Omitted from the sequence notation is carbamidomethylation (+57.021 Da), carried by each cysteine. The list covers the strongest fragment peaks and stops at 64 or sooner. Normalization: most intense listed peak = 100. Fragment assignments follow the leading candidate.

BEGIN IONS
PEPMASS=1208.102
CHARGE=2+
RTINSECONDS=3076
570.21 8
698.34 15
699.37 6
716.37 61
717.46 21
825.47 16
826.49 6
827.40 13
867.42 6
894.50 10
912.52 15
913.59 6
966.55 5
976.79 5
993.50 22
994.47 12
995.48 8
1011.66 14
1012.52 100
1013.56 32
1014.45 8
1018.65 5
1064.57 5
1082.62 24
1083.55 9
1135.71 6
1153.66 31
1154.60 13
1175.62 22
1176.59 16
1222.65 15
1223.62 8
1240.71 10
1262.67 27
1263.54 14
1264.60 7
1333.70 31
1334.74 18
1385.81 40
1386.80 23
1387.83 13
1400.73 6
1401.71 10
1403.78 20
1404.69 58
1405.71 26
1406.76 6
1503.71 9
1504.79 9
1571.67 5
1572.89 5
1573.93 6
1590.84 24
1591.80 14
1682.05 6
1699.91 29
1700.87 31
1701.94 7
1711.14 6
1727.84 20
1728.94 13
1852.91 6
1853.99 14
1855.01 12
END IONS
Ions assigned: 1012.52 y9, 716.37 y6, 1404.69 y13, 1385.81 b13-H2O, 1013.56 y9 isotope, 1153.66 b11, 1333.70 y12, 1700.87 b16 isotope, 1699.91 b16, 1262.67 y11, 1405.71 y13 isotope, 1082.62 b10, 1590.84 y15, 1386.80 b13-H2O isotope, 1175.62 y10, 993.50 b9-H2O, 717.46 y6 isotope, 1727.84 y16, 1403.78 b13, 1334.74 y12 isotope, 1176.59 y10 isotope, 825.47 b7, 1222.65 b12-H2O, 912.52 b8, 698.34 y6-H2O, 1263.54 y11 isotope, 1011.66 b9, 1591.80 y15 isotope, 1728.94 y16 isotope, 1154.60 b11 isotope, 827.40 y7-NH3, 994.47 b9-H2O isotope, 894.50 b8-H2O, 1240.71 b12, 1503.71 y14, 1083.55 b10 isotope, 1504.79 y14 isotope, 1223.62 b12-H2O isotope, 1573.93 y15-NH3, 913.59 b8 isotope, 1135.71 b11-H2O, 1064.57 b10-H2O
Possible identities:
#1 SSWTLLHSVAASYPAQPTDQQK 90%
Cleavages seen: 9 of 21
Precursor neutral mass: 2414.189 Da
Stretches of unproven order: S1-L6, P14-Q16, P17-K22

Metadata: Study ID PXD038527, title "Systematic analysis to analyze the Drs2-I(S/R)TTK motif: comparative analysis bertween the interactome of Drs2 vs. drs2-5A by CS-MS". Species of origin: Saccharomyces cerevisiae. The sample: material: cells; treatment: DSSO crosslinking 2.5 mM; extract: GFP-Trap pull-down. Peptides were generated by digestion with trypsin. Instrument: LTQ Orbitrap Velos (fragmentation by CID). MS2 resolution: low (0.5 m/z tolerance).